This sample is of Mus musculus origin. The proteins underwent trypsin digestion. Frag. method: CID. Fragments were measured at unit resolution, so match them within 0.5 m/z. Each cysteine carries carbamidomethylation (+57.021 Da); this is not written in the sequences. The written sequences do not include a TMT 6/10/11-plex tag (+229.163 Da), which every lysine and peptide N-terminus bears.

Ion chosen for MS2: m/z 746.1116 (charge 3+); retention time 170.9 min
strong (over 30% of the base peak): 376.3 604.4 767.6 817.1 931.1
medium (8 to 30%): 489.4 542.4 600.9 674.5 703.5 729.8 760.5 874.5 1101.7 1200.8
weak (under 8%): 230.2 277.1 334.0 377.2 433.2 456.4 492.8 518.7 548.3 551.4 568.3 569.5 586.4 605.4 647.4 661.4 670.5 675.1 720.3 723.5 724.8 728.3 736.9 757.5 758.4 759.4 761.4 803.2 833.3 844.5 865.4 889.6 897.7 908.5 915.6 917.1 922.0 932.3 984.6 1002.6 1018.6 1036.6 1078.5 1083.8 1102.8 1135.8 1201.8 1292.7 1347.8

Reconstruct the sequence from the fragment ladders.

The neutral mass of the precursor (m/z 746.1116, 3+) is 2235.313 Da.

y ladder as read from the C-terminus, with water plus a proton (19.018) as the base:
y1 376.3: +357.3 = K(+229.16)
y2 489.4: +113.1 = L/I
y3 604.4: +115.0 = D
y4 703.5: +99.1 = V
y5 760.5: +57.0 = G
y6 889.6: +129.1 = E
y7 1036.6: +147.0 = F
y8 1135.8: +99.2 = V
From the end of the y ladder to the whole peptide (MH+): 1100.5 = a gap (residues unknown)

The b series is read from the N-terminus and starts from a proton (1.007):
b2 456.4: +455.4 = possibly E + P, or L/I + L/I, after taking off the terminal +229.16 (order not shown)
b3 569.5: +113.1 = L/I
b4 670.5: +101.0 = T
b5 757.5: +87.0 = S
b7 915.6: +158.1 = possibly A + S, or G + T (order not shown)
b8 1002.6: +87.0 = S
b9 1101.7: +99.1 = V
b10 1200.8: +99.1 = V
b11 1347.8: +147.0 = F

The steps fix {455.4}LTS{158.1}SVVFEGVDLK, where a mass stands for residues that they leave open. Each L may be isoleucine.

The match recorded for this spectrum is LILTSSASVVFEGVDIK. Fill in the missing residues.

455.4 Da is [TMT6plex]-LI, whose residues add up to 455.331.
158.1 Da is SA, whose residues add up to 158.069.
Whole peptide: calculated 2235.313 Da, measured 2235.313.

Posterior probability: 99%
Fragment assignments: b16++ = 931.1, b14++ = 817.1, y1 = 376.3, b13++ = 767.6, y3 = 604.4, b10++ = 600.9, y5 = 760.5, b11++ = 674.5, b10 = 1200.8, b9 = 1101.7, y2 = 489.4, b15++ = 874.5, b12-H2O++ = 729.8, b9-H2O++ = 542.4, y4 = 703.5, y7 = 1036.6, b9-H2O = 1083.8, y8 = 1135.8, y6 = 889.6, b7 = 915.6, b8-H2O++ = 492.8, y3 13C = 605.4, y3-H2O = 586.4, b5 = 757.5, y7-H2O = 1018.6, b15-H2O++ = 865.4, b2 = 456.4, b4 = 670.5, b11 = 1347.8, b3 = 569.5, y10++ = 661.4, y5 13C = 761.4, b10 13C = 1201.8, y1 13C = 377.2, b8 = 1002.6, b9 13C = 1102.8